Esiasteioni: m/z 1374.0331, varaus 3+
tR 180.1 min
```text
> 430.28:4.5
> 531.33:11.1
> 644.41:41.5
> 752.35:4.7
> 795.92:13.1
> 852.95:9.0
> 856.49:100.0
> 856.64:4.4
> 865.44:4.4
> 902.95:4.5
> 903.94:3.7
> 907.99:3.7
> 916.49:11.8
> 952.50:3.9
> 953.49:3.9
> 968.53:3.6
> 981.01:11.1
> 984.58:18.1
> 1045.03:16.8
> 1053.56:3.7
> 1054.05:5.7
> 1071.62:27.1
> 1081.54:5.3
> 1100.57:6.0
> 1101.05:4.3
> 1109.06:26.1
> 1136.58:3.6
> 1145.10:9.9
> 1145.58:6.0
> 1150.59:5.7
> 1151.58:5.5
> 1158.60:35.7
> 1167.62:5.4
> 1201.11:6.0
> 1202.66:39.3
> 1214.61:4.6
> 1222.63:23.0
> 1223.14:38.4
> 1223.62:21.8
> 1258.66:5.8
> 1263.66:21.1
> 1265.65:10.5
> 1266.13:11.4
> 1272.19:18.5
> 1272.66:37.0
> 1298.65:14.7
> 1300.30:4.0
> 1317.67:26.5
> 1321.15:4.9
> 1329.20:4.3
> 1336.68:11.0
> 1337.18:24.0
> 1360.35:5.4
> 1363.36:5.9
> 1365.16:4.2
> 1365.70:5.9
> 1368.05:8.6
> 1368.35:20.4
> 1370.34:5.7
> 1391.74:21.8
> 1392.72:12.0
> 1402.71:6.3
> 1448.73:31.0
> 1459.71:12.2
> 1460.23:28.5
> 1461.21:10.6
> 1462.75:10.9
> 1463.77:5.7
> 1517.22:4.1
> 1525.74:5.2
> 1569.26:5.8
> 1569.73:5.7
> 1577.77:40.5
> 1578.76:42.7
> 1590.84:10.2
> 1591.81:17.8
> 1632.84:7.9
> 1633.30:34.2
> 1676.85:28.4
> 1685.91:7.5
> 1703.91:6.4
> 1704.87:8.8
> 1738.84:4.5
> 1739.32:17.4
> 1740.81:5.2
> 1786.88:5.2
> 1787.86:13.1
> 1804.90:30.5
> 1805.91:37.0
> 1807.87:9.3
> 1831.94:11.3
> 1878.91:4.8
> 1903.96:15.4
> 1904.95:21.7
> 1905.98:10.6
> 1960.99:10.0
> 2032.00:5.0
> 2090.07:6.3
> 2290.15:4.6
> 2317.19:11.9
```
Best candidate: KVHEEEIRELQAQLQEQQVQVEMDMSKPDLTAALR - 99%
Calculated monoisotopic mass: 4119.0729 Da
Mass error: +1.1 ppm
Protein match: Desmin (DES, P17661)
Residues: 241-275
Taxon: Homo sapiens
Fragment assignments:
mz,ion
856.49,y8
644.41,y6
1577.77,y14
1202.66,y11
1223.14,b20²⁺ isotope
1805.91,y16 isotope
1158.60,b19²⁺
1448.73,y13
1804.90,y16
1460.23,b24²⁺ isotope
1676.85,y15
1071.62,y10
1317.67,y12
1109.06,b18²⁺
1337.18,b22²⁺ isotope
1222.63,b20²⁺
1391.74,b11
1904.95,y17 isotope
1263.66,b10
1368.35,precursor-NH3³⁺
1272.19,b21²⁺
984.58,y9
1045.03,b17²⁺
1903.96,y17
795.92,b13²⁺
1787.86,y16-NH3
1459.71,b24²⁺
916.49,b15²⁺
1831.94,b15
981.01,b16²⁺
531.33,y5
1336.68,b22²⁺
1462.75,b12
1265.65,y22²⁺
1590.84,b13
1960.99,b16
1368.05,precursor-H2O³⁺
1685.91,b14-H2O
1703.91,b14
1100.57,b18-NH3²⁺
1150.59,b9
1786.88,y16-H2O
2032.00,y18
1321.15,y23-NH3²⁺
752.35,b6
430.28,y4
1738.84,b29²⁺
902.95,y16²⁺
865.44,b7
1365.16,y24²⁺
907.99,b15-NH3²⁺

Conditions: The sample comes from Homo sapiens. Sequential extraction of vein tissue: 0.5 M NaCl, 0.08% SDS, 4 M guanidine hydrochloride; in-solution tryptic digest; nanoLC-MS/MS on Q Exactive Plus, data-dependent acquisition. Sample details: material: saphenous vein tissue; clinical group: normal saphenous vein; extract: 4 M guanidine hydrochloride extract. The proteins underwent trypsin digestion. Ion dissociation was performed by HCD.